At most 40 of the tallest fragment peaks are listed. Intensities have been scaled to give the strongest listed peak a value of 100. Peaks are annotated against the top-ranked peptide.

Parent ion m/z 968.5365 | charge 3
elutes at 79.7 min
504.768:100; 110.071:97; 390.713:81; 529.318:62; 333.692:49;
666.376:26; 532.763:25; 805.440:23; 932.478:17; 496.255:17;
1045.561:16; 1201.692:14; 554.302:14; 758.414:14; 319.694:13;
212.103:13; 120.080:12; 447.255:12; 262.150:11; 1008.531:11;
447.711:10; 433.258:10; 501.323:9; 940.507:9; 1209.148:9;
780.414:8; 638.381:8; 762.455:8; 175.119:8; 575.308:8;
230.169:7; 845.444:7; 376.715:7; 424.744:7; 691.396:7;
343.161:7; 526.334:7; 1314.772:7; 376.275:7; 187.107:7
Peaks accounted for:
- 376.275: y1
- 762.455: y5
- 447.711: b6++
- 532.763: b8++
- 110.071: immonium H
- 230.169: intact tag
Proposed sequence: [+229.1629]-GPDEEHLGILGPVIWAEVGDTIK[+229.1629]
How sure: 0.60

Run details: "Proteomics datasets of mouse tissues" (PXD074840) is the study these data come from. Material from Mus musculus was analysed. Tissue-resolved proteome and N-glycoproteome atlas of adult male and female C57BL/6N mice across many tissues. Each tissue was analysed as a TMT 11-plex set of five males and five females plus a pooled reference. The sample: strain: C57BL/6N; sex: male and female mixed in TMT set. Protein digestion was performed with trypsin. Instrument = Orbitrap Exploris 240; fragmentation = HCD.